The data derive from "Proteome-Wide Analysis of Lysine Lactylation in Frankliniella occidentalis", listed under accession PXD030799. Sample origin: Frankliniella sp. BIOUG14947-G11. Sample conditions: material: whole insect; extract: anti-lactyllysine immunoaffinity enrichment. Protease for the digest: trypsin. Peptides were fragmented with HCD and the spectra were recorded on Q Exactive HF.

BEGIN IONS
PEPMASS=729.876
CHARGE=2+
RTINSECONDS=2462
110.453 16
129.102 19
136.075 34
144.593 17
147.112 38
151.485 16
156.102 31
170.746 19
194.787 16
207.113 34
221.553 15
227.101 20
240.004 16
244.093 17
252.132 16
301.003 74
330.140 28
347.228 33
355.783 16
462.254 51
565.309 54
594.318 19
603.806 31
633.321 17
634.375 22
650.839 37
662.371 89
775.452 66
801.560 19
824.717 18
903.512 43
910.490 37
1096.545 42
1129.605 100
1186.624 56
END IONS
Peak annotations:
1129.605: y9
662.371: y5
775.452: y6
1186.624: y10
565.309: y9^2+
462.254: y4
903.512: y7
147.112: y1
650.839: y11^2+
347.228: y3
330.140: b4
227.101: internal PE
129.102: y1-18
Peptide: ASNGPEQLK(lac)DSLK (probable)
PTMs: lactylation on K9 | Formula: C61H103N17O24 | Calculated mass: 1457.7362 Da | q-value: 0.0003 | Protein: Malate dehydrogenase (LOC113208789, A0A6J1STB9) | Protein positions: 83-95 | Order taken from the database: A1-S2, P5-E6, S11-L12